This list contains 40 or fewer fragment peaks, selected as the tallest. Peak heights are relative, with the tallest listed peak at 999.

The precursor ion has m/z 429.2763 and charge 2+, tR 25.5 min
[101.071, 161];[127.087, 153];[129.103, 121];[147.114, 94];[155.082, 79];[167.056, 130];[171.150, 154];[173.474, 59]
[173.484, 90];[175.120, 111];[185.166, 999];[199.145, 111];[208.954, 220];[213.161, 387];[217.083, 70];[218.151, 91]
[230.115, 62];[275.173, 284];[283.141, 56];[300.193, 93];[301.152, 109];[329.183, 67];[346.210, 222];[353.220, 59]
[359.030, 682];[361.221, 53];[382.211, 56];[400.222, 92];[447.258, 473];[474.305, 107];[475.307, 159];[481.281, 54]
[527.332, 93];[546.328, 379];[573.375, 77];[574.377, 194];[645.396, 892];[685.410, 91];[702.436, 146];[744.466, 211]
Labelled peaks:
ion	m/z
y1-H2O	129.10
y1	147.11
internal VV-CO	171.15
a2	185.17
internal VV	199.15
b2	213.16
y2	218.15
internal TAG	230.12
y3	275.17
internal VVT	300.19
internal TAGA	301.15
y4-NH3	329.18
y4	346.21
y5	447.26
y6	546.33
y7	645.40
y8	744.47
Match: IVVVTAGAK
P(correct): 0.99
PTMs: none
Share of listed intensity explained: 61%
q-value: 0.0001
Protein: L-lactate dehydrogenase (ldh, P62051)
Position in protein: 71-79
Order taken from the database: none
Likely also present: GPQVIVSR (2+), giving b2 155.08, y1 175.12, b3 283.14, y3 361.22, b4 382.21, y4 474.31, y5 573.38

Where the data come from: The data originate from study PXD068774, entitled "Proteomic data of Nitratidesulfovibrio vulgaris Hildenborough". The biological source of the sample is Nitratidesulfovibrio vulgaris str. Hildenborough. Sample conditions: strain: Hildenborough DSM 644; material: whole cell pellet; treatment: no sulfamethoxazole; dose: 0 µM; medium: hydrogen, acetate, sulfate; time: day 31, late stationary phase; extract: tryptic digest of crude extract. Proteins were subjected to digestion with trypsin. Instrument: Orbitrap Fusion, HCD.